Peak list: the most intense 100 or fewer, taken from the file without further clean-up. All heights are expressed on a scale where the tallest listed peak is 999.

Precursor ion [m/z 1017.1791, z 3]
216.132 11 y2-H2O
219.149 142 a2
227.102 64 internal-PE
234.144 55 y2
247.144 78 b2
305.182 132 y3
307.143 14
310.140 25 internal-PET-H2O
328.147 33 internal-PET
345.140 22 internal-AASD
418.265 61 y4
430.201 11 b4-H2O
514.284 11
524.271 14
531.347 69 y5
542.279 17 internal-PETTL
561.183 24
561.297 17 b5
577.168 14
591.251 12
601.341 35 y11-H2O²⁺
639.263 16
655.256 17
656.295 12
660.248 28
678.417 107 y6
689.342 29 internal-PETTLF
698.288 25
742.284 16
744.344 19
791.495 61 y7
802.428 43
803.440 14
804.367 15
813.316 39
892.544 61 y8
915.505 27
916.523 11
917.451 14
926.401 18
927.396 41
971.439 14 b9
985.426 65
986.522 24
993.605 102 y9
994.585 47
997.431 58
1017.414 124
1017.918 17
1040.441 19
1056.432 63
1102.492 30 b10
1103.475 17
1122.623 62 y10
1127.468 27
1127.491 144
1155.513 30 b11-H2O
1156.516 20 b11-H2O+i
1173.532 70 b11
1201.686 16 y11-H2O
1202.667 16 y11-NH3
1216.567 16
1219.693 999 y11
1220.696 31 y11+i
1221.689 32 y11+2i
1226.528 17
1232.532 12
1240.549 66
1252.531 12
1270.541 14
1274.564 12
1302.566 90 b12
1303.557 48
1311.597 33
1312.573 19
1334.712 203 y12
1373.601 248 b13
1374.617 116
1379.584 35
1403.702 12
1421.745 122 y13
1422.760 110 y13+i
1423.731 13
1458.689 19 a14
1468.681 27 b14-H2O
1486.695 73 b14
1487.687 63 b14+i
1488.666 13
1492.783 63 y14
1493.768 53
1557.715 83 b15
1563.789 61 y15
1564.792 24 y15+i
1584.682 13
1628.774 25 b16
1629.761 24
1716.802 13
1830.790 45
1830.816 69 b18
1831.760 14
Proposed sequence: FVSNIDGTHMAEALAASDPETTLFLIASK
Confidence: high, 99%
Modifications: none
Explained intensity: 69%
Backbone bonds with an ion: 21 of 28
Taxon: Sordaria macrospora
Neutral mass: 3048.515 Da
Termini: one end was not made by the enzyme

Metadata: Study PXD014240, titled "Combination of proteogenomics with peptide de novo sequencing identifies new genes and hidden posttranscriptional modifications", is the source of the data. Taxon: Sordaria macrospora. The sample: strain: R19027 (wild type); genotype: wild type; genome: PRJNA391581; material: mycelium; time: 7 days; medium: BMM liquid medium; method: trypsin digestion, pH 8. Digestion was done with trypsin.